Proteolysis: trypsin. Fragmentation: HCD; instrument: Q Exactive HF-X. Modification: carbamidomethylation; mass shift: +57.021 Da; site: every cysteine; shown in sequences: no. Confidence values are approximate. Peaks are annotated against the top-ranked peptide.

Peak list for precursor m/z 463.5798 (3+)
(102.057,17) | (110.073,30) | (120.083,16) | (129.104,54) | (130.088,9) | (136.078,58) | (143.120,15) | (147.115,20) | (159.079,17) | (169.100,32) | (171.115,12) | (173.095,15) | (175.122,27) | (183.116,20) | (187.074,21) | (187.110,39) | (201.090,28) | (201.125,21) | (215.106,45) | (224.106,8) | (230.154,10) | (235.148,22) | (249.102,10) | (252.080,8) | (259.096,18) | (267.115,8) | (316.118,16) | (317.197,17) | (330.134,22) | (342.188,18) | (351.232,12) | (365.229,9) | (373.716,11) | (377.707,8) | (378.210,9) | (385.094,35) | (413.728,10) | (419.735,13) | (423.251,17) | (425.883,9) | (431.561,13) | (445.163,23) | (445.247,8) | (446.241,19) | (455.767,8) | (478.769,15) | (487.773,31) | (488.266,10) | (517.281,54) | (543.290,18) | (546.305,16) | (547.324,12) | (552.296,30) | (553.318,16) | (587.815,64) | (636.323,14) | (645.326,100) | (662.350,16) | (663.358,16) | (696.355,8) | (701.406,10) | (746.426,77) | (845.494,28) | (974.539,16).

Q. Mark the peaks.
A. 175.122 y1 +R; 317.197 y3 +AA; 446.241 y4 +E; 517.281 y5 +A; 746.426 y7 +TK; 373.716 y7++; 845.494 y8 +V; 423.251 y8++; 974.539 y9 +E; 487.773 y9++; 552.296 y10++ +E; 587.815 y11++ +A; 645.326 y12++ +D; 215.106 b2 +VD; 478.769 y9-H2O++; 543.290 y10-H2O++; 636.323 y12-H2O++; 187.110 a2; 159.079 internal DA-CO; 173.095 internal AE-CO; 183.116 internal VT-H2O; 187.074 internal DA; 201.090 internal AE; 201.125 internal VT; 230.154 internal TK; 259.096 internal EE; 316.118 internal DAE; 330.134 internal AEE; 445.163 internal DAEE; 102.057 imm(E)

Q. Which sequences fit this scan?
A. VDAEEVTKAEAAR
Confidence: 0.99